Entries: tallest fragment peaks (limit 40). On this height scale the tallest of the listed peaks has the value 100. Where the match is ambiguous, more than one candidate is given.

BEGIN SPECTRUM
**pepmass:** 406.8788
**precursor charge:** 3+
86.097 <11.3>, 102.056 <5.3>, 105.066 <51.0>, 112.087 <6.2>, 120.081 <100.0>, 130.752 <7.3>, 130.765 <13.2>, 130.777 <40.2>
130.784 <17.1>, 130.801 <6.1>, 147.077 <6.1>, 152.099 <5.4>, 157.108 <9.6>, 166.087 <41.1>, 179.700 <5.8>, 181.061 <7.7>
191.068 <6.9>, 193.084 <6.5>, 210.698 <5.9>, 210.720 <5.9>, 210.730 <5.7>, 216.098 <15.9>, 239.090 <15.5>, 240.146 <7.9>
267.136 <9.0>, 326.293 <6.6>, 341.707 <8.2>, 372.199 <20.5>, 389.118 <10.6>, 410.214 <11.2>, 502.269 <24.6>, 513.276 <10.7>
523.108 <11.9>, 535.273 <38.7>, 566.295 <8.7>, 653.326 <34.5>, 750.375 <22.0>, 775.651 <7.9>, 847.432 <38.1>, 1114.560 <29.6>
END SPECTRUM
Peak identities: 120.08 [immonium F] | 166.09 [y1] | 847.43 [y7] | 653.33 [y5] | 1114.56 [y9-NH3] | 502.27 [y8++] | 750.38 [y6] | 372.20 [b3] | 216.10 [b2] | 267.14 [y2] | 112.09 [immonium R-NH3] | 102.06 [immonium E]
Likeliest peptide: SQRPPTRETF
Certainty: secure
Elemental formula: C52H83N17O17; Monoisotopic mass: 1217.6153 Da; Error: -0.6 ppm; Backbone bonds with an ion: 6 of 9; Protein: Phosphoinositide 3-kinase adapter protein 1 (PIK3AP1, Q6ZUJ8); Location: 785-794; Observed mass: 1217.615 Da

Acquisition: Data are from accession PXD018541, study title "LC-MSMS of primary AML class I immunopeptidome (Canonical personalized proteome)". The specimen is from Homo sapiens. The sample: material: leukemic blasts; clinical group: acute myeloid leukemia; extract: MHC class I peptides. Sample preparation did not include digestion with a protease. What were the spectra measured on? Q Exactive HF.